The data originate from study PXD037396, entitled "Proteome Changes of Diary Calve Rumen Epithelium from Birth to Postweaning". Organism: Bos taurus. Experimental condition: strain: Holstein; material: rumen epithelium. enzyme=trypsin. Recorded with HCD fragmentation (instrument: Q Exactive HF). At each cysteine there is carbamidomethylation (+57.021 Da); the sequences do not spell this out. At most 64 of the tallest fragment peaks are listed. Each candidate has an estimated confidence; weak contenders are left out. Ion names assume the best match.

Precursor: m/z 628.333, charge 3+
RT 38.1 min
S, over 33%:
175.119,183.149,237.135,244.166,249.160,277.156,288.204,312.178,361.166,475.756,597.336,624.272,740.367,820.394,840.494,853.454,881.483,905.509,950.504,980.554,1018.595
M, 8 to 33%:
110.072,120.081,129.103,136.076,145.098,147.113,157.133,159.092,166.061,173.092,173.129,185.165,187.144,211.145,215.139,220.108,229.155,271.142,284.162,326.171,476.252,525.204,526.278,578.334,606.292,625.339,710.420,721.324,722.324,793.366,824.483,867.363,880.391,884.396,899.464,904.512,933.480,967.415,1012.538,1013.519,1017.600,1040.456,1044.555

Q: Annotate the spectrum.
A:
ion	m/z
y8	950.504
y2	312.178
b6	624.272
b8	820.394
y6	740.367
y1	175.119
y8^2	475.756
b7^2	361.166
y7	853.454
immonium H	110.072
b9	933.480
b5	525.204
internal-PLD	326.171
y4	526.278
b7	721.324
y5	625.339

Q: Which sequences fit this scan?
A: GSQHDVPVIPLDVVDHR
Confidence: almost certain, 99%
Runners-up: nothing close
Looks chimeric with: IYVGNLPPDIR/2 at m/z 628.85, with b2 277.156, y2 288.204, y5 597.336, y6 710.420, y8 881.483, y9 980.554